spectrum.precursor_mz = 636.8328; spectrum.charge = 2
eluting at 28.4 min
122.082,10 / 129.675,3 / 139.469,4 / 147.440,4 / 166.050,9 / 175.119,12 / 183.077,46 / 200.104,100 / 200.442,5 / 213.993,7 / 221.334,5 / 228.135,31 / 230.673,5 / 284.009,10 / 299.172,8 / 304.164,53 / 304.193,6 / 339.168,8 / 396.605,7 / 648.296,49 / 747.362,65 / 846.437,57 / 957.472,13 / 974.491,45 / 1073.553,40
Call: AQVQVVTQDER
ID confidence: 99%
Runners-up: nothing close
Bond coverage: 7 of 10; Source protein: OX-2 membrane glycoprotein (CD200, P41217); Species: Homo sapiens
Peak annotations: 175.119 = y1 +R, 304.164 = y2 +E, 648.296 = y5 +TQD, 747.362 = y6 +V, 846.437 = y7 +V, 974.491 = y8 +Q, 1073.553 = y9 +V, 200.104 = b2 +AQ, 299.172 = b3 +V, 957.472 = y8-NH3, 183.077 = b2-NH3, 228.135 = int(QV)

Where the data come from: Material from Homo sapiens was analysed. The data were collected using HCD fragmentation.